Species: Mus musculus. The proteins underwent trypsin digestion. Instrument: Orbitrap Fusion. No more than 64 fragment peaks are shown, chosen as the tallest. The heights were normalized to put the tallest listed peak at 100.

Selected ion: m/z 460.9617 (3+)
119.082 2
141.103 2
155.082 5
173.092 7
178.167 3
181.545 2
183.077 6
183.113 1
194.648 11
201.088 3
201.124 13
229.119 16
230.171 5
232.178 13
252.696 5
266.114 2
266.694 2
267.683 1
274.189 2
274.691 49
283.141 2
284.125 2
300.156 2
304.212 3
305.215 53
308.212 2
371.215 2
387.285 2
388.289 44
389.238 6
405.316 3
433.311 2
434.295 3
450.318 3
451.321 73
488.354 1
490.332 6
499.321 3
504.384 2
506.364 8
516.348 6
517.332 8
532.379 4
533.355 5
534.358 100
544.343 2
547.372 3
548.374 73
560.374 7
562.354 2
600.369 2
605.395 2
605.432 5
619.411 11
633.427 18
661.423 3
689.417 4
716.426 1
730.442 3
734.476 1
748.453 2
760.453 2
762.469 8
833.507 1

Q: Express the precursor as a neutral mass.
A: 1379.863 Da, the result of (m/z minus 1.00728) times 3.

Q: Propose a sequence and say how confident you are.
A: TK[TMTpro]VEAPK[TMTpro], 0.95

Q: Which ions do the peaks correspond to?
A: 173.09 int EA-CO; 183.08 int EA-H2O; 201.09 int EA; 201.12 int VE-CO; 229.12 int VE; 267.68 b(2)++; 274.69 y(2)++; 300.16 int VEA; 305.22 cleaved tag; 308.21 b(3)-H2O++; 433.31 y(1)-H2O; 434.30 y(1)-NH3; 451.32 y(1); 504.38 int K[TMTpro]V-CO; 506.36 a(2); 516.35 b(2)-H2O; 517.33 b(2)-NH3; 532.38 int K[TMTpro]V; 534.36 b(2); 548.37 y(2); 605.43 a(3); 619.41 y(3); 633.43 b(3); 661.42 int K[TMTpro]VE; 730.44 y(4)-H2O; 734.48 a(4); 748.45 y(4); 762.47 b(4); 833.51 b(5)

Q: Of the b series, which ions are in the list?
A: b2, b3, b4 and b5.